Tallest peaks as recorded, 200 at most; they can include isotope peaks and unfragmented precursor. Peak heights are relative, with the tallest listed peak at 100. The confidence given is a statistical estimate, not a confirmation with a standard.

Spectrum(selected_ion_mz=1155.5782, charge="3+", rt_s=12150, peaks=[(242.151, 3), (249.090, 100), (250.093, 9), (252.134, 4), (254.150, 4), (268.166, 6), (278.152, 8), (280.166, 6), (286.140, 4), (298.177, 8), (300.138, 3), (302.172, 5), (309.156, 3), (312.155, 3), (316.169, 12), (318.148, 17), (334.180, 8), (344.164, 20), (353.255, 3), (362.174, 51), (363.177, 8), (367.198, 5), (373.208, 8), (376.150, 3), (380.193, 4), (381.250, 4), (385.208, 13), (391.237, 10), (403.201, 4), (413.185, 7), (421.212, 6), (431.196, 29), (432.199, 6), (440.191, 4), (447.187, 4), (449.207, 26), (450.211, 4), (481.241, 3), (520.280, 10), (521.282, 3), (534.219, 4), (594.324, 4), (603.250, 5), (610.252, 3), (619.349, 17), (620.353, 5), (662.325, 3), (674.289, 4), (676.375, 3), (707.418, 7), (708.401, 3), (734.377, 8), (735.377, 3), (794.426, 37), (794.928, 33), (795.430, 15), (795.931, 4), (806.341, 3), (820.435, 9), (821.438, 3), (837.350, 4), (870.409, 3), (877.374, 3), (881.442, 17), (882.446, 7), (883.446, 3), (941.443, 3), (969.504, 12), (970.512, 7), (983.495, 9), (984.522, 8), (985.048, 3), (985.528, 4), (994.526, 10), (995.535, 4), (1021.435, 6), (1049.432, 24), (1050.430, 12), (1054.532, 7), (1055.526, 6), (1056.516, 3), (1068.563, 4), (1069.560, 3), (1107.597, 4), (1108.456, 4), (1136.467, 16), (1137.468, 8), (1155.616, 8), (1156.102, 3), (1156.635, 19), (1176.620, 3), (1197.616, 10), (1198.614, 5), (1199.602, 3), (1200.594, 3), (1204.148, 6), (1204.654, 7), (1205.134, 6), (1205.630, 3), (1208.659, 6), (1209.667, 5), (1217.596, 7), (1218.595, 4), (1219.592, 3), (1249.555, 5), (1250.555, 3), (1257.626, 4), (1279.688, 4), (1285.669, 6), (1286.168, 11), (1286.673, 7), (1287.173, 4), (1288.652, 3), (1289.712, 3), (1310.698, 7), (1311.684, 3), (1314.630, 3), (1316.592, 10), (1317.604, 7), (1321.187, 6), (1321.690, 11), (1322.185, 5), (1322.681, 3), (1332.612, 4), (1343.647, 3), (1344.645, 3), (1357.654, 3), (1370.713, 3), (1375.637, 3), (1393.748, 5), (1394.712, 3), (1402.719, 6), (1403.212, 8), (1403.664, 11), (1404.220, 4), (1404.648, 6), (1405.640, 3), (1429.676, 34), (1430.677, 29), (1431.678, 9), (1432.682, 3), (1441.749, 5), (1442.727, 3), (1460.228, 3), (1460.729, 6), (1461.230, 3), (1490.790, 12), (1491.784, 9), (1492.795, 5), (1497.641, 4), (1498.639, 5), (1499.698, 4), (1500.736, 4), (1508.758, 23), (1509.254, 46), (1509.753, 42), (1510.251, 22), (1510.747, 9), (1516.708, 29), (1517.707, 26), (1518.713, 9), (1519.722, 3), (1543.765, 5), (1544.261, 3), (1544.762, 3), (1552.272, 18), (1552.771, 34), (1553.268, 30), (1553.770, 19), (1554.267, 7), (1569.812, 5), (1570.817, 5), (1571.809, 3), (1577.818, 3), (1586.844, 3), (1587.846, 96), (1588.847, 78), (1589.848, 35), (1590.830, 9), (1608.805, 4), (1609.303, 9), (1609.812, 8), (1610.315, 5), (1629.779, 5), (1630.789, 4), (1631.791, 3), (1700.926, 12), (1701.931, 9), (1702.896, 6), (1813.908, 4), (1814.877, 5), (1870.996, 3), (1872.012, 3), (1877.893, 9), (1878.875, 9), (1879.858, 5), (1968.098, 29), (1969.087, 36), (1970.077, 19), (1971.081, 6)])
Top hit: M[Oxidation]TISPDYAYGSTGHPGIIPPNATLIFDVELMK
Reliability: 99%
Competing matches: none
PTMs: oxidation on M1; Elemental formula: C157H242N36O48S2; Theoretical neutral mass: 3463.7044 Da; Precursor mass error: +2.4 ppm; Precursor neutral mass: 3463.713 Da
Peak assignments:
m/z 249.090: b_2
m/z 250.093: b_2 13C
m/z 268.166: int. PGI
m/z 278.152: y_2
m/z 298.177: b_3-CH4SO
m/z 302.172: int. TIS
m/z 309.156: int. PPN
m/z 334.180: a_3
m/z 344.164: b_3-H2O
m/z 362.174: b_3
m/z 363.177: b_3 13C
m/z 376.150: int. PDY
m/z 380.193: int. PPNA
m/z 381.250: int. PGII
m/z 385.208: b_4-CH4SO
m/z 391.237: y_3
m/z 421.212: a_4
m/z 431.196: b_4-H2O
m/z 432.199: b_4-H2O 13C
m/z 447.187: int. PDYA
m/z 449.207: b_4
m/z 450.211: b_4 13C
m/z 481.241: int. PPNAT
m/z 520.280: y_4
m/z 521.282: y_4 13C
m/z 594.324: int. PPNATL
m/z 610.252: int. PDYAY
m/z 619.349: y_5
m/z 620.353: y_5 13C
m/z 734.377: y_6
m/z 735.377: y_6 13C
m/z 794.426: y_14 2+
m/z 794.928: y_14 2+ 13C
m/z 795.430: y_14 2+ 13C2
m/z 795.931: y_14 2+ 13C3
m/z 806.341: b_7-H2O
m/z 877.374: b_8-H2O
m/z 881.442: y_7
m/z 882.446: y_7 13C
m/z 883.446: y_7 13C2
m/z 994.526: y_8
m/z 995.535: y_8 13C
m/z 1204.148: y_23 2+
m/z 1204.654: y_23 2+ 13C
m/z 1208.659: y_10
m/z 1209.667: y_10 13C
m/z 1279.688: y_11
m/z 1285.669: y_24 2+
m/z 1286.168: y_24 2+ 13C
m/z 1286.673: y_24 2+ 13C2
m/z 1287.173: y_24 2+ 13C3
m/z 1321.187: y_25 2+
m/z 1321.690: y_25 2+ 13C
m/z 1322.185: y_25 2+ 13C2
m/z 1322.681: y_25 2+ 13C3
m/z 1357.654: b_26-NH3 2+
m/z 1393.748: y_12
m/z 1402.719: y_26 2+
m/z 1403.212: y_26 2+ 13C
m/z 1460.228: y_27 2+
m/z 1460.729: y_27 2+ 13C
m/z 1461.230: y_27 2+ 13C2
m/z 1490.790: y_13
m/z 1491.784: y_13 13C
m/z 1492.795: y_13 13C2
m/z 1497.641: b_14
m/z 1498.639: b_14 13C
m/z 1508.758: y_28 2+
m/z 1509.254: y_28 2+ 13C
m/z 1509.753: y_28 2+ 13C2
m/z 1510.251: y_28 2+ 13C3
m/z 1543.765: y_29-NH3 2+
m/z 1544.261: y_29-NH3 2+ 13C
m/z 1544.762: y_29-NH3 2+ 13C2
m/z 1552.272: y_29 2+
m/z 1552.771: y_29 2+ 13C
m/z 1553.268: y_29 2+ 13C2
m/z 1553.770: y_29 2+ 13C3
m/z 1570.817: y_14-NH3
m/z 1571.809: y_14-NH3 13C
m/z 1587.846: y_14
m/z 1588.847: y_14 13C
m/z 1589.848: y_14 13C2
m/z 1608.805: y_30 2+
m/z 1609.303: y_30 2+ 13C
m/z 1609.812: y_30 2+ 13C2
m/z 1610.315: y_30 2+ 13C3
m/z 1700.926: y_15
m/z 1701.931: y_15 13C
m/z 1968.098: y_18
m/z 1969.087: y_18 13C
m/z 1970.077: y_18 13C2
m/z 1971.081: y_18 13C3

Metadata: Species of origin: Taeniopygia guttata. Conditions of this sample: run type: fraction series; extract: RIPA buffer protein extract, SDS-PAGE in-gel tryptic digest. The protease here was trypsin. Precursors were fragmented using HCD; instrument: Q Exactive.